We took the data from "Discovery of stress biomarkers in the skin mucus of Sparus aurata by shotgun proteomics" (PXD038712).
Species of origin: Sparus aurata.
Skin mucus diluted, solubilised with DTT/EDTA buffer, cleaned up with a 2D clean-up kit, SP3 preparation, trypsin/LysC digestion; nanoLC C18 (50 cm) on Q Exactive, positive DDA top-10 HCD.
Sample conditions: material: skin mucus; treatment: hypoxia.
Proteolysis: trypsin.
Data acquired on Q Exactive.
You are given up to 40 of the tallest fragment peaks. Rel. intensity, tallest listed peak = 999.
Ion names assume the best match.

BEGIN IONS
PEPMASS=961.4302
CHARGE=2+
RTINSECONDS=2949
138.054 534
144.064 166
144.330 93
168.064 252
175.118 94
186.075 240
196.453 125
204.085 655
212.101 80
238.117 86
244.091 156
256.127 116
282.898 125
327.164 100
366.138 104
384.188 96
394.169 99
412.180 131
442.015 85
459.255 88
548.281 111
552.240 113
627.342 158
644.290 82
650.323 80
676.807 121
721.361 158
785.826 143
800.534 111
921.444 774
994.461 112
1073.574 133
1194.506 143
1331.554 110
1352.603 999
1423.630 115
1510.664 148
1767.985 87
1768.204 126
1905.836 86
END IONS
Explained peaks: [(175.12, "y(1)+"), (238.12, "int PAS-H2O"), (244.09, "b(2)+"), (256.13, "int PAS"), (327.16, "int PASA"), (384.19, "a(4)+"), (394.17, "b(4)-H2O+"), (412.18, "b(4)+"), (552.24, "b(6)-H2O+"), (650.32, "y(6)+"), (676.81, "y(14)++"), (721.36, "y(7)+"), (994.46, "y(10)+"), (1352.60, "y(14)+"), (1423.63, "y(15)+"), (1510.66, "y(16)+")]
Proposed peptides: {"ENPASAPSSSASDAGSLSMR": "90%"}
Chemical formula: C75H124N24O33S | Bonds covered: 8 of 19 | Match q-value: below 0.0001 | Residues whose order the peaks leave open: E1-N2, P3-A4, P7-S10, A11-D13, G15-M19